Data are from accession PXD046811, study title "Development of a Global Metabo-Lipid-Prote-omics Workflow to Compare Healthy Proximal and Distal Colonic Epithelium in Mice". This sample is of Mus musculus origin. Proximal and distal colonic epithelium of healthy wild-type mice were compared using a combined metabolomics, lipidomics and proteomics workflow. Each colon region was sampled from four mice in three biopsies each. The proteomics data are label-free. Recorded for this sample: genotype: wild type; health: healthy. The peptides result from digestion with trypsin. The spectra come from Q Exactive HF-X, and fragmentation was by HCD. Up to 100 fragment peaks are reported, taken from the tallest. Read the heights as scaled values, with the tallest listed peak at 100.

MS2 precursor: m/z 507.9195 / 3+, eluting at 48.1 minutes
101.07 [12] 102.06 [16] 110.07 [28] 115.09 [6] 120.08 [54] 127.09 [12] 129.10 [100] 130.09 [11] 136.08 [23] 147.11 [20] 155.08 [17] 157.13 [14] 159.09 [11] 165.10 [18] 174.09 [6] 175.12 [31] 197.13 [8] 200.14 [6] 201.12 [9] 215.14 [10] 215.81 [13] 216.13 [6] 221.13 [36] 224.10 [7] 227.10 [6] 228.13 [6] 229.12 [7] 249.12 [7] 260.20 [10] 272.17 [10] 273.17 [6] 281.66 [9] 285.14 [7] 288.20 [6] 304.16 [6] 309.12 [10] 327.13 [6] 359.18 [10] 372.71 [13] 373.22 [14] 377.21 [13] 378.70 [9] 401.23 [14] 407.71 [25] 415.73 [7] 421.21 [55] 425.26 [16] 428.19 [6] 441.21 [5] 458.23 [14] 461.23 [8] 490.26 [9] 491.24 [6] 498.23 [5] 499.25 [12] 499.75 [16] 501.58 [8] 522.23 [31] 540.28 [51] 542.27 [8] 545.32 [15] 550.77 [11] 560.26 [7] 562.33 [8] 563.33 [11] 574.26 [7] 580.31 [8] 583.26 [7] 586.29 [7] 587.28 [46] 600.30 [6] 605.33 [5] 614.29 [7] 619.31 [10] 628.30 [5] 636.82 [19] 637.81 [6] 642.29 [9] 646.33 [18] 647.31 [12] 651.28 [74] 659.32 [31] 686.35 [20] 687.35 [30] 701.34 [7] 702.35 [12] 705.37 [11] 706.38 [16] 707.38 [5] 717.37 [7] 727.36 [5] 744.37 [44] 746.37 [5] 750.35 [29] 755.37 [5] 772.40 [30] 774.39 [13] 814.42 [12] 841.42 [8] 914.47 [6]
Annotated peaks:
175.12 y1 +R
304.16 y2 +E
522.23 y4 +AM(ox)
651.28 y5 +E
750.35 y6 +V
659.32 b6
772.40 b7 +I
458.23 y4-CH4SO
587.28 y5-CH4SO
686.35 y6-CH4SO
574.26 y10-H2O^2
642.29 b6-NH3
102.06 E immonium
Ranking: {"VKEGMNIVEAM(ox)ER": "98%"}
Modified residues: oxidation on M11; Molecular formula: C62H108N18O22S2; Theoretical neutral mass: 1520.7327 Da; Mass error: +2.6 ppm; Intensity explained: 23%; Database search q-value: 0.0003; Organism: Mus musculus; Stretches of unproven order: V1-N6, A10-M11